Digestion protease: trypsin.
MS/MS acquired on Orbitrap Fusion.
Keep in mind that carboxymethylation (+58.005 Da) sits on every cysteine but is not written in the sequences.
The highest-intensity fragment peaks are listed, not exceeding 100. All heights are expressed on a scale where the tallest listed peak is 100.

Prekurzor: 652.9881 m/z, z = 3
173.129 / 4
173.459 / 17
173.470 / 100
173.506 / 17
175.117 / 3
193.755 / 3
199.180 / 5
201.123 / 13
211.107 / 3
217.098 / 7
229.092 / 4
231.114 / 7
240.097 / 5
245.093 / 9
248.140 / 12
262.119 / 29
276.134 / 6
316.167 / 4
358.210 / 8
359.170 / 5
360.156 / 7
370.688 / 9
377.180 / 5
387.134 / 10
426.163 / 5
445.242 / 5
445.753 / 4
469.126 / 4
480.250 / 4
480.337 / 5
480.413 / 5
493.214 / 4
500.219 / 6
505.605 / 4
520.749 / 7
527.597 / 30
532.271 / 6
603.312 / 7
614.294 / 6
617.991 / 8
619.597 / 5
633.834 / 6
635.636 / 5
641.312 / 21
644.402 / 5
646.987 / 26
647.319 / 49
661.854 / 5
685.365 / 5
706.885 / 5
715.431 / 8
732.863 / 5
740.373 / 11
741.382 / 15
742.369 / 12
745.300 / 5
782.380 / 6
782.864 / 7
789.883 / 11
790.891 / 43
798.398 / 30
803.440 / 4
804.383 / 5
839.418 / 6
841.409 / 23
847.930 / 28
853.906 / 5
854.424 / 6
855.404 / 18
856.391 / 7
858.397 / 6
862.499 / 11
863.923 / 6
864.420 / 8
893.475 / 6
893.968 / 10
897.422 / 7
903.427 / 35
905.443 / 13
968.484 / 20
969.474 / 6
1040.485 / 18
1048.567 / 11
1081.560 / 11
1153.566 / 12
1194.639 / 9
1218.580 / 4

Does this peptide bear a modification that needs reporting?
No, nothing to report.

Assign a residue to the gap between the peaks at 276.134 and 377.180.
gap=101.046; residue=threonine (T); residue mass=101.048

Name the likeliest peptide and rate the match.
QFTPCQLLIDHASSPNK, confident, 99%

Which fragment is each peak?
248.140 is a2, 276.134 is b2, 358.210 is y3, 359.170 is b3-H2O, 360.156 is b3-NH3, 370.688 is y7++, 377.180 is b3, 387.134 is internal PCQ, 445.242 is y4, 500.219 is internal PCQL, 527.597 is y14+++, 532.271 is y5, 603.312 is y6, 646.987 is precursor-H2O+++, 647.319 is precursor-NH3+++, 661.854 is y12++, 740.373 is y7, 742.369 is y13++, 745.300 is b6-H2O, 782.380 is y14-NH3++, 790.891 is y14++, 841.409 is y15++, 855.404 is y8, 858.397 is b7-H2O, 897.422 is b16-NH3++, 968.484 is y9, 1081.560 is y10, 1194.639 is y11
Likely interfering peptide: EQADFAIEALAK/2 at m/z 653.34, with 644.402 is y6, 715.431 is y7, 862.499 is y8, 1048.567 is y10